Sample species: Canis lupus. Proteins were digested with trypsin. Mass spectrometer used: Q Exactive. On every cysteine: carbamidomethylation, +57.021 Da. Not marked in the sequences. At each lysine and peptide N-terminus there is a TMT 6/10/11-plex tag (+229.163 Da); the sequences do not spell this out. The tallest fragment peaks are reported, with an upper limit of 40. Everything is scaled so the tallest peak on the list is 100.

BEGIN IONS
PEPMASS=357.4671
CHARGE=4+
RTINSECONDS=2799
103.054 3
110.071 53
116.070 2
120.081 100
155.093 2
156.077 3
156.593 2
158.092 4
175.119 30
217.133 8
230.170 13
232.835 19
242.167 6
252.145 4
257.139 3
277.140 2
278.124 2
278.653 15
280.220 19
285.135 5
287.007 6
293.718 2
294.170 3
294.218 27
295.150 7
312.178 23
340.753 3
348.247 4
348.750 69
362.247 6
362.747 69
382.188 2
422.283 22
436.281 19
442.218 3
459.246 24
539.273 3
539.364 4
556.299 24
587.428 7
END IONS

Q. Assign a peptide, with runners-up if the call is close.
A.
- KHFPFHR (high)

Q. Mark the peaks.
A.
110.071 → immonium H
120.081 → immonium F
156.593 → y2^2
158.092 → y1-NH3
175.119 → y1
230.170 → whole tag
242.167 → b2^3
257.139 → int(HF-CO)
278.653 → y4^2
285.135 → int(HF)
294.218 → b1^2
295.150 → y2-NH3
312.178 → y2
362.747 → b2^2
382.188 → int(HFP)
436.281 → b3^2
442.218 → y3-NH3
459.246 → y3
539.273 → y4-NH3
556.299 → y4
587.428 → b1